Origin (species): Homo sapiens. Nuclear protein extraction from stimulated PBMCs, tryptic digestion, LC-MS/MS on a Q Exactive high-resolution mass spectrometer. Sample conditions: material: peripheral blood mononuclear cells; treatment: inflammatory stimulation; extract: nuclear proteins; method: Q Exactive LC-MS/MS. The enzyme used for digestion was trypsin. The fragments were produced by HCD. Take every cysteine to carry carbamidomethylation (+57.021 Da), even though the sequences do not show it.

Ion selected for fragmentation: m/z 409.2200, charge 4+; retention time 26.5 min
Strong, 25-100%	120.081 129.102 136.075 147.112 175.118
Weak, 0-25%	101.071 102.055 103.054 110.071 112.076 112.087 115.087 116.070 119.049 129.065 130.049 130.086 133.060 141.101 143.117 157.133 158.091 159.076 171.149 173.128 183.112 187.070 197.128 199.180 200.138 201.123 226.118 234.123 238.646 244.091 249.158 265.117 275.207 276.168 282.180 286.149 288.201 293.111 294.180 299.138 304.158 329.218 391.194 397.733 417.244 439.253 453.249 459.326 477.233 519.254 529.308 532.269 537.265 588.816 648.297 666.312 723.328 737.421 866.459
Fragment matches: {"147.112": "y(1)", "275.207": "y(2)", "459.326": "y(4)", "737.421": "y(6)", "866.459": "y(7)", "129.102": "y(1)-18", "130.086": "y(1)-17", "329.218": "y(3)-17", "588.816": "y(10)-18^2+", "249.158": "a(2)", "102.055": "Imm-E", "136.075": "Imm-Y"}
Leading candidate: LYYEAKEYDLAKK, 90%
Modifications: none
Molecular formula: C77H116N16O23
Theoretical neutral mass: 1632.8399 Da
Matched intensity: 42%
Bonds covered: 5 of 12
Neutral mass: 1632.851 Da
Residues whose order the peaks leave open: L1-K6, Y8-D9, L10-A11